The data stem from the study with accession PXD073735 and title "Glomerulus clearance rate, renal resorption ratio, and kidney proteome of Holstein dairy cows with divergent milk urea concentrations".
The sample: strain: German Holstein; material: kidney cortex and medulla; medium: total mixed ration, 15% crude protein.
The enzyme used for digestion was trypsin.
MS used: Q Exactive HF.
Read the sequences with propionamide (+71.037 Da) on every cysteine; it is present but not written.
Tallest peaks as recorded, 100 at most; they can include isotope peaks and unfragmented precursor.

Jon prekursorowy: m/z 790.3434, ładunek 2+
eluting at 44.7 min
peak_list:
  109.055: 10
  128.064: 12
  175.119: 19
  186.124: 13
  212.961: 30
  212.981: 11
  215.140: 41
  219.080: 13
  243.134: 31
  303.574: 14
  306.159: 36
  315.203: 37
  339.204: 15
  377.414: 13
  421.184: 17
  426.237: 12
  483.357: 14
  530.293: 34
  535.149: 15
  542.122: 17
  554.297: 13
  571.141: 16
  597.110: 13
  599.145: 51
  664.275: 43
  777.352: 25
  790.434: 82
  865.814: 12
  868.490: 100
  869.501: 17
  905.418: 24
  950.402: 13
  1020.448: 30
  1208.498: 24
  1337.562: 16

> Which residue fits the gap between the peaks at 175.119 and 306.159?
The match is methionine (M): gap 131.040, residue mass 131.040.

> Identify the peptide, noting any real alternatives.
IEEGMDQINEDMR [almost certain]

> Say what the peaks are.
[(175.12, "y1"), (306.16, "y2"), (421.18, "y3"), (664.28, "y5"), (777.35, "y6"), (905.42, "y7"), (1020.45, "y8"), (1208.50, "y10"), (1337.56, "y11"), (243.13, "b2"), (215.14, "a2")]